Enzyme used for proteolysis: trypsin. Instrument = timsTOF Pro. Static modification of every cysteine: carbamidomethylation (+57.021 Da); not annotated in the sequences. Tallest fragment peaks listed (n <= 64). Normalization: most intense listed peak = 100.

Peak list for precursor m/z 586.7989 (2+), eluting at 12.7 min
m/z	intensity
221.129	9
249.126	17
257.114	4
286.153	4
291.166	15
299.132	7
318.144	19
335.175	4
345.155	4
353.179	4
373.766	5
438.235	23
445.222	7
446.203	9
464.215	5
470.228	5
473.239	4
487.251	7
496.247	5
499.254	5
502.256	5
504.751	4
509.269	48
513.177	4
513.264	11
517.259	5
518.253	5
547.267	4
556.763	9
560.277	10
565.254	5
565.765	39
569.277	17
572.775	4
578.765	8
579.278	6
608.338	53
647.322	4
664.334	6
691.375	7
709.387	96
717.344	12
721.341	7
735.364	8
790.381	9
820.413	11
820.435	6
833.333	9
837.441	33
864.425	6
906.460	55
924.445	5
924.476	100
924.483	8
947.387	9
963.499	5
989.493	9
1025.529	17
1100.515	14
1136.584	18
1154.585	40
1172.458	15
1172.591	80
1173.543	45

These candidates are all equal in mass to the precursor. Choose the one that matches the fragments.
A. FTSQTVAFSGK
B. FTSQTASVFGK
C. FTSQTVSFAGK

Answer: A
Matched b and y ions: 14 for A, 9 for B and 11 for C.

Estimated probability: 0.99
Fragment ions: 924.48 y9 | 709.39 y7 | 1172.59 parent | 906.46 y9-H2O | 608.34 y6 | 509.27 y5 | 837.44 y8 | 438.24 y4 | 318.14 b3-H2O | 249.13 b2 | 1025.53 y10 | 291.17 y3 | 717.34 b7-H2O | 513.26 y10 2+ | 820.41 y8-NH3 | 221.13 a2 | 446.20 b4-H2O | 735.36 b7 | 691.38 y7-H2O | 864.43 b8-H2O | 664.33 b6 | 464.22 b4 | 565.25 b5 | 504.75 y10-NH3 2+